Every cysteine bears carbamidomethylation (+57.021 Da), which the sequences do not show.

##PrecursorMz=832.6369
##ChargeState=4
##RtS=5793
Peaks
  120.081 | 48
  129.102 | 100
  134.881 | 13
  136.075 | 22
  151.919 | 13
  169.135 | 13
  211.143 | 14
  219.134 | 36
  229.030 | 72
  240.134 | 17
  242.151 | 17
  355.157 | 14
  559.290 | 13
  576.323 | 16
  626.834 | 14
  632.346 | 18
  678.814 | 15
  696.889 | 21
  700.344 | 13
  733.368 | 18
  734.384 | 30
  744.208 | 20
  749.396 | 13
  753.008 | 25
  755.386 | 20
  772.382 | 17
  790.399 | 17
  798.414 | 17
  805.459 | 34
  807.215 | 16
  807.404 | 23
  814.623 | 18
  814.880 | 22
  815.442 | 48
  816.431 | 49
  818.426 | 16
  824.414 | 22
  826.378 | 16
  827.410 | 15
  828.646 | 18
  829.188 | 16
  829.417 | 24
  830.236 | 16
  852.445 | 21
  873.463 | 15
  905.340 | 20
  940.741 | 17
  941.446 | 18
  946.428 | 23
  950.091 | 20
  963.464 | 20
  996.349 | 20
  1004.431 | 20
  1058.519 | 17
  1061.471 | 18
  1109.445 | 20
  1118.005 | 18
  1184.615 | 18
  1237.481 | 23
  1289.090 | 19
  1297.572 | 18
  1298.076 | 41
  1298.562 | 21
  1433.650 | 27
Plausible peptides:
#1 KESESCDCLQGFQLTHSLGGGTGSGMGTLLIS (0.60)
Annotation: 219.13 y2, 996.35 b8, 1109.45 b9, 1237.48 b10, 1004.43 b17^2+, 1118.01 b20^2+, 1297.57 b25^2+, 240.13 b2-18, 120.08 Imm-F, 1298.08 b25^2+ M+1

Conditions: In terms of species, the sample is from Homo sapiens. Sample conditions: material: frontal cortex; clinical group: Alzheimer's disease. Enzyme: Lys-N. MS/MS on Orbitrap Eclipse, fragmentation by HCD.